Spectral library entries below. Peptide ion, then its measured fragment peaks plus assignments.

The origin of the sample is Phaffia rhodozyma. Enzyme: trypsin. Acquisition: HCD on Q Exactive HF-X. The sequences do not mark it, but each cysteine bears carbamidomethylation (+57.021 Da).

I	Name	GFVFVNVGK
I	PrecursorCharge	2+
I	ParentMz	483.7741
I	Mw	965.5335
#m/z;int (%);assignment
110.072;36;
120.081;100;immonium F
129.102;26;y1-H2O
130.086;18;y1-NH3
136.076;7;
147.113;18;y1
155.081;10;
159.092;5;
175.119;6;
177.102;69;a2
183.149;74;
184.073;86;
185.165;5;
186.123;7;y2-H2O
187.108;4;y2-NH3
204.134;14;y2
205.097;46;b2
211.144;23;
214.118;5;
219.149;20;
233.165;44;
247.144;11;
256.813;4;
259.144;6;
261.160;47;
285.134;8;
302.150;7;
302.303;5;
303.202;9;y3
304.165;7;b3
341.713;5;
358.212;9;
360.227;8;
361.187;15;FVN internal
365.677;18;
373.219;10;y7-NH3^2
374.243;5;
397.196;5;
401.429;4;
417.246;14;y4
439.211;5;
439.714;9;
444.718;6;
460.255;9;VFVN internal
465.207;10;
471.297;5;
488.746;5;
516.314;25;y5
536.267;6;
545.788;7;
593.288;28;
619.323;12;
663.381;40;y6
712.330;6;
730.345;13;
731.351;15;
741.363;10;
762.453;15;y7
877.417;11;
878.419;18;
888.430;6;
904.086;4;
976.487;5;
977.489;11;
END
Certainty: near certain, 99%

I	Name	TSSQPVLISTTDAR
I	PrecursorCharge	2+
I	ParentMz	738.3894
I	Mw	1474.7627
#m/z;int (%);assignment
119.174;3;
119.180;2;
143.081;2;
161.092;10;a2
169.133;7;PV-CO internal
171.076;3;b2-H2O
175.071;1;SS internal
175.119;3;y1
181.061;2;
189.087;27;b2
197.128;8;PV internal
198.087;6;SQ-H2O internal
216.098;14;SQ internal
217.368;1;
240.097;4;
246.156;22;y2
257.124;2;
258.108;7;b3-H2O
268.141;1;
275.134;9;
276.119;2;b3
285.119;2;SSQ-H2O internal
293.145;10;
295.103;2;
303.129;3;SSQ internal
310.212;8;PVL internal
313.113;1;
342.139;2;
358.172;1;
361.182;1;y3
367.197;1;
368.156;4;
376.182;1;a4
386.167;10;b4-H2O
393.249;3;
394.208;1;
395.301;2;
404.177;6;b4
421.244;2;
423.295;3;PVLI internal
462.230;2;y4
501.230;2;b5
507.292;1;
536.803;8;y10^2
563.277;5;y5
591.827;5;y11-H2O^2
600.298;1;b6
650.310;33;y6
679.309;1;
694.314;1;
695.371;1;b7-H2O
713.379;2;b7
763.393;25;y7
827.451;1;
876.477;27;y8
975.546;8;y9
1054.591;1;y10-H2O
1055.579;1;y10-NH3
1072.598;100;y10
1183.629;2;y11-NH3
1200.652;2;y11
1287.686;2;y12
END
Certainty: near certain, 99%